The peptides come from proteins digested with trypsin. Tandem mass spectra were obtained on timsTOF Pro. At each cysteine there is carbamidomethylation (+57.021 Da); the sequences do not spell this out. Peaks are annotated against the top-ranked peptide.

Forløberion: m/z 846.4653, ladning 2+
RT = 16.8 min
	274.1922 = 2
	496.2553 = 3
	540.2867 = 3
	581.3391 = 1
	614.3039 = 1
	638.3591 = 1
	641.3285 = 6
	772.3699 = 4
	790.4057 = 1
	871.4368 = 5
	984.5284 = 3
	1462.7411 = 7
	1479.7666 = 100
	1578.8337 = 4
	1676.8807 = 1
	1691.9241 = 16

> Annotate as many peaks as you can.
y2 (274.19), y4 (540.29), y5 (641.33), y6 (772.37), y7 (871.44), y8 (984.53), y14 (1479.77), y15 (1578.83), y14-NH3 (1462.74), parent (1691.92)

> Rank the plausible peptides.
LVPVGGNALVMTHEVR - 99%

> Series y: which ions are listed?
y2, y4, y5, y6, y7, y8, y14 and y15.

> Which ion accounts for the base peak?
It is y14 at m/z 1479.7666: the last 14 residues (PVGGNALVMTHEVR), charge 1+.

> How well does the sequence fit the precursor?
The deviation from the calculated m/z of 846.4667 is -1.7 ppm.